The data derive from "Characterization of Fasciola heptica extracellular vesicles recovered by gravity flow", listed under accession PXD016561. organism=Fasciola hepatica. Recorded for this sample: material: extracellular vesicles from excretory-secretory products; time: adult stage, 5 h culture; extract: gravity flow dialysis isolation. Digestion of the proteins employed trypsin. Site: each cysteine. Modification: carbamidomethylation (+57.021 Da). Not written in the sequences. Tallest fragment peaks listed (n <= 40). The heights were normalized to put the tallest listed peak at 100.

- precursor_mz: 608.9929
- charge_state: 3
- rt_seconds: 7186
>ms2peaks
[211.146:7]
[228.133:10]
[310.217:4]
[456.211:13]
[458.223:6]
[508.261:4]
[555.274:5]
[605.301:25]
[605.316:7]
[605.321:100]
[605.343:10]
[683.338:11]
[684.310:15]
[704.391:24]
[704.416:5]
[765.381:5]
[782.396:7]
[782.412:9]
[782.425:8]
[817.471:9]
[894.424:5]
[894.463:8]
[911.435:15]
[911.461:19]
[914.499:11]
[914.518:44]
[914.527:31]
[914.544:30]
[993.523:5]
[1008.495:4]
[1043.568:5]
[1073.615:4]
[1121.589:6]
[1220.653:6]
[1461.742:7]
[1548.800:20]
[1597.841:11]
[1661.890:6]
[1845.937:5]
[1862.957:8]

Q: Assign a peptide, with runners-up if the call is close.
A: LNPVSGDVEPLVPFWR (high)

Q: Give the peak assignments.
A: PL internal at 211.15 | b2 at 228.13 | PVSGD internal at 456.21 | y3 at 508.26 | y4 at 605.32 | b7 at 683.34 | y5 at 704.39 | b8-17 at 765.38 | b8 at 782.41 | y6 at 817.47 | b9-17 at 894.42 | b9 at 911.44 | y7 at 914.53 | b10 at 1008.50 | y8 at 1043.57 | b11 at 1121.59 | b12 at 1220.65 | y14 at 1597.84